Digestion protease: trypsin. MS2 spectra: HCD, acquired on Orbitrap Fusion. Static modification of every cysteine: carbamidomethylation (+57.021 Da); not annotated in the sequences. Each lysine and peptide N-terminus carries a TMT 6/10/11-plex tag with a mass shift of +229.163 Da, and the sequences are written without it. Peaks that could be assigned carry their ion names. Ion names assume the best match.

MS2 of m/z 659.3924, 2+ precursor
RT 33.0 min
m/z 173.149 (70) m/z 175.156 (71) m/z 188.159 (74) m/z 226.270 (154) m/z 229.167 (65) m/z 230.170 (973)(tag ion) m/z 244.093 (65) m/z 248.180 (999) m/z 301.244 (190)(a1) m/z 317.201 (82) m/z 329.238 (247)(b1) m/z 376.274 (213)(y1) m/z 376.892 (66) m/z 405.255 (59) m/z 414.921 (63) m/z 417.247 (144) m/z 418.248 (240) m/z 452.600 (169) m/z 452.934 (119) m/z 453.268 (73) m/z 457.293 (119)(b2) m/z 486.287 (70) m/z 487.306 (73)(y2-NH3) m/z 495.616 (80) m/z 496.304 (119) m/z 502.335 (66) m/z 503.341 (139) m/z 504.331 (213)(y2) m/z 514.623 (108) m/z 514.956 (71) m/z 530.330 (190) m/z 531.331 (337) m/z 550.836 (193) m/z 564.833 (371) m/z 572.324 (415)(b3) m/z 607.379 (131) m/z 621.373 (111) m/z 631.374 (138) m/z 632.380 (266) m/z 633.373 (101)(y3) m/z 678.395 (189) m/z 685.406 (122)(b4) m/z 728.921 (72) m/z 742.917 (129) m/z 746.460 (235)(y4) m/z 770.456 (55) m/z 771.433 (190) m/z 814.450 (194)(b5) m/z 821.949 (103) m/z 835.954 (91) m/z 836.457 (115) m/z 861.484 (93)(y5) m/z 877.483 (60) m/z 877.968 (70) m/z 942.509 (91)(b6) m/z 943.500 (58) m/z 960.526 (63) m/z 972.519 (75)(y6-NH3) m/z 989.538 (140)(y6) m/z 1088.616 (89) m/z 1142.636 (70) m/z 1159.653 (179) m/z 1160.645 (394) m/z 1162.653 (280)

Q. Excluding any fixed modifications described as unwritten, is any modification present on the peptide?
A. No, none to report.

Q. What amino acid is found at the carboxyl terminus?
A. K = lysine.

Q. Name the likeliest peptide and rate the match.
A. VQDLEQK
Confidence: 99%
Close rivals: none